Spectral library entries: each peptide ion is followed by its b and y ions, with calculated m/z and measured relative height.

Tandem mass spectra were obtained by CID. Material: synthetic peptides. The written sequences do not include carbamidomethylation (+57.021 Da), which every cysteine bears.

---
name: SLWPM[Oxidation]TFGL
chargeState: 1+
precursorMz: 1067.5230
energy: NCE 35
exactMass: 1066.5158
peak_mz: [584.275, 631.291, 681.328, 732.339, 867.407, 879.407, 936.428]
I: [1, 2, 100, 3, 29, 23, 9]
ion: ["y5", "b5", "y6", "b6", "y7", "b7", "b8"]

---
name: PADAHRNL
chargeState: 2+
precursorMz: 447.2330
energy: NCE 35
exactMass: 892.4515
peak_mz: [169.097, 246.145, 270.156, 284.124, 305.675, 324.664, 355.161, 363.188, 381.686, 398.707, 402.246, 492.220, 539.305, 610.342, 648.321, 725.369, 762.364, 796.406]
I: [26, 8, 5, 60, 10, 8, 34, 62, 80, 68, 49, 23, 65, 58, 12, 100, 2, 27]
ion: ["b2", "y2", "y4²⁺", "b3", "y5²⁺", "b6²⁺", "b4", "y6²⁺", "b7²⁺", "y7²⁺", "y3", "b5", "y4", "y5", "b6", "y6", "b7", "y7"]

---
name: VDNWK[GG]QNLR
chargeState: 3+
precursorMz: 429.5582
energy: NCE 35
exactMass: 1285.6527
peak_mz: [175.119, 201.627, 215.103, 265.656, 288.203, 329.146, 379.185, 386.725, 402.246, 443.214, 479.764, 500.236, 515.225, 530.305, 536.786, 556.778, 594.299, 757.363, 772.442]
I: [8, 3, 30, 7, 12, 7, 39, 49, 44, 5, 25, 4, 13, 95, 73, 2, 100, 4, 4]
ion: ["y1", "y3²⁺", "b2", "y4²⁺", "y2", "b3", "b5²⁺", "y5²⁺", "y3", "b6²⁺", "y6²⁺", "b7²⁺", "b4", "y4", "y7²⁺", "b8²⁺", "y8²⁺", "b5", "y5"]

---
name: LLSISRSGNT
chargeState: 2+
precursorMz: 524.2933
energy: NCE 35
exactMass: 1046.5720
peak_mz: [227.175, 314.207, 367.693, 378.162, 379.232, 407.743, 411.209, 427.292, 464.764, 467.751, 514.324, 534.263, 621.295, 670.425, 734.379, 757.457, 814.478, 821.411, 928.521, 934.495]
I: [26, 8, 1, 5, 2, 2, 9, 4, 24, 6, 15, 9, 31, 16, 12, 4, 5, 100, 7, 2]
ion: ["b2", "b3", "y7²⁺", "y4", "b7²⁺", "b8²⁺", "y8²⁺", "b4", "b9²⁺", "y9²⁺", "b5", "y5", "y6", "b6", "y7", "b7", "b8", "y8", "b9", "y9"]

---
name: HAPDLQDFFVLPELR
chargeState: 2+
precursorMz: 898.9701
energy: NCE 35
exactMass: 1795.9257
peak_mz: [288.203, 421.183, 514.298, 534.267, 627.382, 662.326, 726.451, 777.353, 794.922, 830.441, 873.519, 924.421, 1020.588, 1071.489, 1135.615, 1170.558, 1263.673, 1283.642, 1376.757, 1491.784, 1509.737, 1588.837, 1622.821, 1659.874]
I: [10, 5, 46, 5, 35, 7, 16, 26, 38, 21, 17, 5, 38, 6, 16, 16, 12, 28, 12, 2, 9, 100, 2, 3]
ion: ["y2", "b4", "y4", "b5", "y5", "b6", "y6", "b7", "y13²⁺", "y14²⁺", "y7", "b8", "y8", "b9", "y9", "b10", "y10", "b11", "y11", "y12", "b13", "y13", "b14", "y14"]

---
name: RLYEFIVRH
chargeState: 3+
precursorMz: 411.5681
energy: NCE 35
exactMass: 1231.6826
peak_mz: [135.600, 156.077, 206.127, 262.669, 270.192, 281.653, 312.178, 336.203, 355.187, 400.724, 411.246, 433.256, 482.256, 524.330, 538.798, 562.298, 671.399, 709.367, 822.451]
I: [2, 29, 10, 31, 5, 3, 25, 37, 5, 2, 1, 21, 1, 68, 79, 98, 12, 100, 10]
ion: ["b2²⁺", "y1", "y3²⁺", "y4²⁺", "b2", "b4²⁺", "y2", "y5²⁺", "b5²⁺", "y6²⁺", "y3", "b3", "y7²⁺", "y4", "y8²⁺", "b4", "y5", "b5", "b6"]

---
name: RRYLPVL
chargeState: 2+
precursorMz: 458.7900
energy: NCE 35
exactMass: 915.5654
peak_mz: [132.102, 231.170, 295.182, 313.210, 328.223, 343.708, 380.739, 393.243, 441.307, 476.273, 589.357, 604.370, 686.410, 760.472, 785.478]
I: [2, 3, 16, 12, 30, 26, 4, 100, 43, 3, 15, 10, 3, 3, 3]
ion: ["y1", "y2", "b4²⁺", "b2", "y3", "b5²⁺", "y6²⁺", "b6²⁺", "y4", "b3", "b4", "y5", "b5", "y6", "b6"]

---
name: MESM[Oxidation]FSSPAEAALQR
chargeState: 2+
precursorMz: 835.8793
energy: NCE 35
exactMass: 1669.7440
peak_mz: [261.090, 303.178, 348.122, 416.262, 487.299, 495.158, 558.336, 642.226, 662.322, 687.378, 705.838, 729.258, 758.416, 770.359, 816.290, 855.468, 942.500, 984.380, 1029.532, 1113.423, 1176.601, 1184.460, 1255.497, 1323.636, 1368.581, 1410.668, 1496.640]
I: [2, 7, 2, 18, 16, 7, 24, 14, 6, 16, 38, 13, 3, 4, 16, 100, 57, 5, 59, 8, 28, 8, 11, 3, 7, 5, 7]
ion: ["b2", "y2", "b3", "y3", "y4", "b4", "y5", "b5", "y12²⁺", "y6", "y13²⁺", "b6", "y7", "y14²⁺", "b7", "y8", "y9", "b9", "y10", "b10", "y11", "b11", "b12", "y12", "b13", "y13", "b14"]

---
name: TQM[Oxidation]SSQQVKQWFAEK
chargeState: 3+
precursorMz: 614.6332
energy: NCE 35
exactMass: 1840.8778
peak_mz: [230.114, 468.751, 582.314, 646.343, 680.340, 689.859, 733.375, 807.330, 808.399, 870.922, 936.494]
I: [8, 2, 2, 1, 1, 6, 15, 100, 21, 2, 1]
ion: ["b2", "y7²⁺", "y9²⁺", "y10²⁺", "y5", "y11²⁺", "y12²⁺", "b7", "y6", "y14²⁺", "y7"]

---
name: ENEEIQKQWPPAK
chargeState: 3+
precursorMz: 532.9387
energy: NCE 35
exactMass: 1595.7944
peak_mz: [206.631, 244.093, 299.671, 315.203, 363.700, 412.255, 427.748, 436.211, 491.777, 500.241, 502.178, 548.319, 593.280, 598.335, 612.840, 615.262, 677.362, 725.852, 726.393, 734.383, 743.321, 854.488, 982.547]
I: [5, 2, 6, 8, 3, 100, 35, 3, 46, 10, 3, 34, 2, 44, 32, 1, 21, 8, 12, 3, 2, 2, 10]
ion: ["y4²⁺", "b2", "y5²⁺", "y3", "y6²⁺", "y4", "y7²⁺", "b7²⁺", "y8²⁺", "b8²⁺", "b4", "y9²⁺", "b9²⁺", "y5", "y10²⁺", "b5", "y11²⁺", "b12²⁺", "y6", "y12²⁺", "b6", "y7", "y8"]